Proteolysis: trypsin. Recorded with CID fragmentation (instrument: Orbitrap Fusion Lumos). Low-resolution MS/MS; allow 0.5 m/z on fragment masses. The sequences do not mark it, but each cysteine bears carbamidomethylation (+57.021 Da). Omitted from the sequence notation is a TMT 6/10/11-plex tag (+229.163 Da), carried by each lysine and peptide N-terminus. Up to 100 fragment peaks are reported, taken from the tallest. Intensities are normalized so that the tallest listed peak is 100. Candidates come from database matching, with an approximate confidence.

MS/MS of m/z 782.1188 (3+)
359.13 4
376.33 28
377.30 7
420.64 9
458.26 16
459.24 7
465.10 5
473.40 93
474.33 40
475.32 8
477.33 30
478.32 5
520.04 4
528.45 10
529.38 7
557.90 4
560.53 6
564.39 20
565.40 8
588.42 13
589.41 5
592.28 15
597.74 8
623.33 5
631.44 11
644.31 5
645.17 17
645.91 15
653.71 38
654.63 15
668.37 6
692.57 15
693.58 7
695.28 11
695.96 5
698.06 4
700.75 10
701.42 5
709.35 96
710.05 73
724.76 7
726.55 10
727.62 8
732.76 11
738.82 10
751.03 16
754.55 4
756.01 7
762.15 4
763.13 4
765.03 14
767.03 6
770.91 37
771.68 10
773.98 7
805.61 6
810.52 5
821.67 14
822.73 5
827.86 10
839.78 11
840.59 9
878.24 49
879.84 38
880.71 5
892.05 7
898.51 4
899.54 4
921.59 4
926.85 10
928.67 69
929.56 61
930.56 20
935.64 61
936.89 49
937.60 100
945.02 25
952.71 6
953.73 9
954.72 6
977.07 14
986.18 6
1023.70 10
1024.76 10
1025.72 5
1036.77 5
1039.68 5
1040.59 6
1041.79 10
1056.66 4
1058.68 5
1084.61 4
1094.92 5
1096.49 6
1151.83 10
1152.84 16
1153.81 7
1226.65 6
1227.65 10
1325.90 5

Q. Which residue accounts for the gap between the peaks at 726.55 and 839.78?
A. It works out to 113.23, which fits leucine or isoleucine (L/I) (residue mass 113.08).

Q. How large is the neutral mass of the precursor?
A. 2343.335 Da, found by subtracting 1.00728 from the m/z and multiplying the difference by 3.

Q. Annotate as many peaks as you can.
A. 376.33: y1 | 473.40: y2 | 588.42: y3 | 928.67: y6 | 1056.66: y7 | 597.74: y8++ | 726.55: b5 | 839.78: b6 | 952.71: b7 | 1023.70: b8 | 1151.83: b9 | 645.17: b10++ | 709.35: b11++ | 935.64: b7-NH3 | 821.67: b13++ or b6-H2O | 377.30: y1 13C | 474.33: y2 13C | 589.41: y3 13C

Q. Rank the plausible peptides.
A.
  AALLQLLAQHQPQDDPK [0.99]

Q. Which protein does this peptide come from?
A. Cyclin-dependent kinase 13 (CDK13, Q14004), residues 1300 to 1316.

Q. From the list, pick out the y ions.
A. y1, y2, y3, y6, y7 and y8.

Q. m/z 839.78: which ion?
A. mz=839.78; ion=b6; description=the first 6 residues (AALLQL), charge 1+

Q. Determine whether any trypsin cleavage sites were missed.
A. No missed sites.